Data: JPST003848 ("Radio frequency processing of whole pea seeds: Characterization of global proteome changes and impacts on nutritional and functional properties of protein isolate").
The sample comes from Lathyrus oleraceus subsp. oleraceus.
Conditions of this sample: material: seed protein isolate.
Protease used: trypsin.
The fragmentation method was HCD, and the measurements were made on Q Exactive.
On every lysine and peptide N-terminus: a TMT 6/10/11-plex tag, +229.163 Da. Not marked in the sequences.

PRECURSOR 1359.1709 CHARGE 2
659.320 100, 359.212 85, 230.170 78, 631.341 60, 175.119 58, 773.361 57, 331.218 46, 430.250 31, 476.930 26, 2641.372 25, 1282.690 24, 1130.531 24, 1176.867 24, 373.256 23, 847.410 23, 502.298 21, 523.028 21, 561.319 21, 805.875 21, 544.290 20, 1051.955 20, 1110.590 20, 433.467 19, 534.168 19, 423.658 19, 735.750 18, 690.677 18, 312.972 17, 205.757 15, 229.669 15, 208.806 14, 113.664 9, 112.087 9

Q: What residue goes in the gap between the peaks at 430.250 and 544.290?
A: They sit 114.040 apart, and that matches asparagine (N) (residue mass 114.043).

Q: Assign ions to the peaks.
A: 175.119 [y1] | 373.256 [y3] | 502.298 [y4] | 631.341 [y5] | 847.410 [y7] | 359.212 [b1] | 430.250 [b2] | 544.290 [b3] | 659.320 [b4] | 773.361 [b5] | 331.218 [a1] | 112.087 [imm. R-NH3] | 230.170 [intact tag]

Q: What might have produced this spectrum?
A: EANDNLEDASNELILTDEEVVR
P(correct): 0.99

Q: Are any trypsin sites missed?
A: It has none.

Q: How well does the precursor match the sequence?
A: Calculated m/z: 1359.1694; error: +1.1 ppm.